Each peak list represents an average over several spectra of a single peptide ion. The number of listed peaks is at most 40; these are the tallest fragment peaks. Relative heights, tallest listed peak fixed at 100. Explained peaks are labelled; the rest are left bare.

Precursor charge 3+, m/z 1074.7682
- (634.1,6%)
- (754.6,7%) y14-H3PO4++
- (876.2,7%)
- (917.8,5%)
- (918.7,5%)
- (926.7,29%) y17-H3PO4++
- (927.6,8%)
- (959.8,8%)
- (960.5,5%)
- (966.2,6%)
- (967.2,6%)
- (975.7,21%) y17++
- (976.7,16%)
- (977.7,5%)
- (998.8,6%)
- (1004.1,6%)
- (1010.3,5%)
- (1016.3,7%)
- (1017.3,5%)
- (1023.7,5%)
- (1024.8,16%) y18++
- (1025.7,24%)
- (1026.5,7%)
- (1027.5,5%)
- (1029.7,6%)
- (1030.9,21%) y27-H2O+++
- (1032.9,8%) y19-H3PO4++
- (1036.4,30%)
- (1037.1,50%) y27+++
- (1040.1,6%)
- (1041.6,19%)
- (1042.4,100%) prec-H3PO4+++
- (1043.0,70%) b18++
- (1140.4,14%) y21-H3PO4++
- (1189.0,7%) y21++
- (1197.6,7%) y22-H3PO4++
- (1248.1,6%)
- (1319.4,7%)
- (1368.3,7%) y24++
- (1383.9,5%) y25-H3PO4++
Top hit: NDEENEDSQLVTNEGS[+79.9663]DKDASTKDENMK
Certainty: 35%
Other possibilities: NDEENEDSQLVTNEGSDKDAS[+79.9663]TKDENMK (20%); NDEENEDSQLVT[+79.9663]NEGSDKDASTKDENMK (15%); NDEENEDSQLVTNEGSDKDAST[+79.9663]KDENMK (15%); something unlisted (15%)

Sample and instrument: The sample material stems from Plasmodium falciparum. The technique used to fragment the peptides was CID. Fragment masses are of low resolution, good to about 0.5 m/z.